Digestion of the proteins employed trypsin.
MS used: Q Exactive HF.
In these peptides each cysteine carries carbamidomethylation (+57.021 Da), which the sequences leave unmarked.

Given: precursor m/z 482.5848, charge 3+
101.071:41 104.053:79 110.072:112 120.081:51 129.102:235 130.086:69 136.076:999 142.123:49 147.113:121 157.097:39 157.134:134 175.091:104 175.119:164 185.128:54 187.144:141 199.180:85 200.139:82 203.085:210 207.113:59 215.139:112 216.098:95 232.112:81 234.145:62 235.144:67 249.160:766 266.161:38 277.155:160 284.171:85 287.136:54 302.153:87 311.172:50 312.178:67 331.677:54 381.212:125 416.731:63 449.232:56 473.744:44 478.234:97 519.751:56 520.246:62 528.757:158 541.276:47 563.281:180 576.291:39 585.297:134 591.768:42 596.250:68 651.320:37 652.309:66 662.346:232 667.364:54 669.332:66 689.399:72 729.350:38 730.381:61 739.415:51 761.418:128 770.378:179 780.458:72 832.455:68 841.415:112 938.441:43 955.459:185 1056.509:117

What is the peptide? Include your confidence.
YIITNATQQEHK
Match confidence: 99%

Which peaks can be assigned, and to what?
101.071 [Q immonium] | 110.072 [H immonium] | 129.102 [y1-H2O] | 130.086 [y1-NH3] | 136.076 [Y immonium] | 147.113 [y1] | 187.144 [internal-IT-CO] | 207.113 [y3^2+] | 215.139 [internal-IT] | 216.098 [internal-TN] | 249.160 [a2] | 266.161 [y2-H2O] | 277.155 [b2] | 284.171 [y2] | 287.136 [internal-TNA] | 478.234 [y8^2+] | 519.751 [y9-H2O^2+] | 520.246 [y9-NH3^2+] | 528.757 [y9^2+] | 541.276 [y4] | 576.291 [y10-H2O^2+] | 585.297 [y10^2+] | 651.320 [y5-H2O] | 652.309 [y5-NH3] | 669.332 [y5] | 770.378 [y6] | 841.415 [y7] | 938.441 [y8-NH3] | 955.459 [y8] | 1056.509 [y9]

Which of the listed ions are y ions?
y1, y2, y3, y4, y5, y6, y7, y8, y9 and y10.

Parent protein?
TOG domain-containing protein (100114314, A0A7M7G908), residues 539 to 550.